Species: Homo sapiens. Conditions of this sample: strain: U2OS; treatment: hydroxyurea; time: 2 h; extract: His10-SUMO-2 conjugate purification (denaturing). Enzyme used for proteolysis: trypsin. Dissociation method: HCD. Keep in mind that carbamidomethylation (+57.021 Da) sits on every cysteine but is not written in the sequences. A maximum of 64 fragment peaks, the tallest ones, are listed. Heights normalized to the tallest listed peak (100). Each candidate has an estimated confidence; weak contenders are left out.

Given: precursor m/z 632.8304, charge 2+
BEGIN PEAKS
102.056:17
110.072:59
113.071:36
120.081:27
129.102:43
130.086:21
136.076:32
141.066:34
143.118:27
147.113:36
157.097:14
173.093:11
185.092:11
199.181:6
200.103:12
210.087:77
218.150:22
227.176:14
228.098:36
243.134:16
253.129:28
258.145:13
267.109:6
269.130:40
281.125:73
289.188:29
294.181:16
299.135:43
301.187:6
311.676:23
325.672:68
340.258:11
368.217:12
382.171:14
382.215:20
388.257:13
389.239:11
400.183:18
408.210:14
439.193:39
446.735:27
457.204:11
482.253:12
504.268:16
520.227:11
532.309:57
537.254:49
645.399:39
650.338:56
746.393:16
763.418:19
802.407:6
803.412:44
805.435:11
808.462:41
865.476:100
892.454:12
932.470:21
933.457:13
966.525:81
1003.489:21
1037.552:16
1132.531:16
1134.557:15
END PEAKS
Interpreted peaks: 147.113 (y(1)), 218.150 (y(2)), 289.188 (y(3)), 388.257 (y(4)), 532.309 (y(6)), 645.399 (y(7)), 808.462 (y(8)), 865.476 (y(9)), 966.525 (y(10)), 141.066 (b(1)), 228.098 (b(2)), 299.135 (b(3)), 400.183 (b(4)), 457.204 (b(5)), 129.102 (y(1)-18), 130.086 (y(1)-17), 258.145 (y(6)-17^2), 210.087 (b(2)-18), 281.125 (b(3)-18), 382.171 (b(4)-18), 439.193 (b(5)-18), 113.071 (a(1)), 200.103 (a(2)), 173.093 (int. AT), 136.076 (imm. Y)
Sequence: (carb)-PSATGYLGSVAAK
How sure: 99%
Alternatives: nothing close
Calculated monoisotopic mass: 1263.6459 Da | Matched intensity: 53% | Source protein: Protein Wiz (WIZ, O95785) | Protein's organism: Homo sapiens | Order not shown by the fragments: G8-S9